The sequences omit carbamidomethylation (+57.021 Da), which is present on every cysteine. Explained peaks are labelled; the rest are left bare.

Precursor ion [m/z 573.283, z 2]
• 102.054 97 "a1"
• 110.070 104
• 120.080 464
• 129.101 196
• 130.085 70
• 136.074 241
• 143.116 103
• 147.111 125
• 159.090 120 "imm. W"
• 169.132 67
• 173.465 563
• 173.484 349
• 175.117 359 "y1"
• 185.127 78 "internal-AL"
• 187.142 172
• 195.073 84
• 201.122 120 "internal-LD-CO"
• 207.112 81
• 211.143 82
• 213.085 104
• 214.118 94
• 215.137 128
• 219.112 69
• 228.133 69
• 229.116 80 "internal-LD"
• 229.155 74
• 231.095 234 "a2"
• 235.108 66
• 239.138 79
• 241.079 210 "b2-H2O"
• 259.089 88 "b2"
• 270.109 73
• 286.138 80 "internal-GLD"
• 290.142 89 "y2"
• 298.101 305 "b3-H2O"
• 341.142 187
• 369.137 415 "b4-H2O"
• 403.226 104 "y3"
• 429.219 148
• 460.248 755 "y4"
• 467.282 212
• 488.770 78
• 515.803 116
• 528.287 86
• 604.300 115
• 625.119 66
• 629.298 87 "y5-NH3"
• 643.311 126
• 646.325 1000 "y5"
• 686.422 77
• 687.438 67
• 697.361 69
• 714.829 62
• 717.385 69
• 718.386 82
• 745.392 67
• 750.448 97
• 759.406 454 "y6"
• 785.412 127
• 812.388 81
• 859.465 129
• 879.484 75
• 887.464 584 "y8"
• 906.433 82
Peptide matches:
  EEGALWGLDR	0.99
Modified residues: none
Elemental formula: C50H76N14O17
Monoisotopic mass: 1144.5513 Da
Backbone bonds with an ion: 7 of 9
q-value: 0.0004
Observed mass: 1144.551 Da
Residues the ladder does not order: G3-A4

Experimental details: Derived from Labeo rohita. Experimental condition: material: intestine tissue; treatment: vehicle (PBS injection); time: 48 hours post infection. The digestion used trypsin. Peptides were fragmented with HCD and the spectra were recorded on Orbitrap Fusion.